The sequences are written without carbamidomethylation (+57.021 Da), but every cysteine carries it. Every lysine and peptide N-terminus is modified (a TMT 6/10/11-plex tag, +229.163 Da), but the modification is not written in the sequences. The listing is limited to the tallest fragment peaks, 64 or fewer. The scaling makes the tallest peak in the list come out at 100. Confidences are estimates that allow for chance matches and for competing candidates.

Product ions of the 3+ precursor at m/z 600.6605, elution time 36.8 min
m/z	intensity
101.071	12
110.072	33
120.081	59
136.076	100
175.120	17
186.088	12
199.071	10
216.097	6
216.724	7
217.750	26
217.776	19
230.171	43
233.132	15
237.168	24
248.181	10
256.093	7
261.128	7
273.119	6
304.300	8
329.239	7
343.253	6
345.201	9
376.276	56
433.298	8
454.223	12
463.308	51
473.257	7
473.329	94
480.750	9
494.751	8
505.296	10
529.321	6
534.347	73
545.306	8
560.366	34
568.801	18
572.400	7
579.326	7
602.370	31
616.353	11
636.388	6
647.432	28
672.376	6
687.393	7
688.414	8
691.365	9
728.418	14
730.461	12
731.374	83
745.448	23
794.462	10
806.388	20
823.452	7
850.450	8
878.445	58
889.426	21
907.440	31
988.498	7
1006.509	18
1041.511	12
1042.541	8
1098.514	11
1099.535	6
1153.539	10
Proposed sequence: FQGEDTVM[Oxidation]IASK, firm, 99%
Formula: C73[13C]8H132N16[15N]2O25S | Monoisotopic mass: 1798.9541 Da | Intensity explained: 35% | Bonds covered: 9 of 11 | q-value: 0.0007 | Protein: Kinesin-1 heavy chain (Kif5b, Q2PQA9) | Position in protein: 33-44 | Neutral mass: 1798.960 Da | Order taken from the database: F1-Q2, G3-E4
Matched peaks: immonium Q (101.07); immonium F (120.08); intact tag (230.17); y1 (376.28); y2 (463.31); b2 (505.30); y3 (534.35); precursor-CH4SO+++ (579.33); y4 (647.43); b4 (691.37); y5 (794.46); b5 (806.39); b6-H2O (889.43); b6 (907.44); b7-H2O (988.50); b7 (1006.51); b8 (1153.54)

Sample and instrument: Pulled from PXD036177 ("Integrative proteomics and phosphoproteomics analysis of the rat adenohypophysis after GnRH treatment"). Taxon: Rattus norvegicus. Sample conditions: material: adenohypophysis; multiplexed conditions: negative control and GnRH (gonadorelin) treated. Digestion enzyme: trypsin. Data were collected with HCD fragmentation on Q Exactive HF.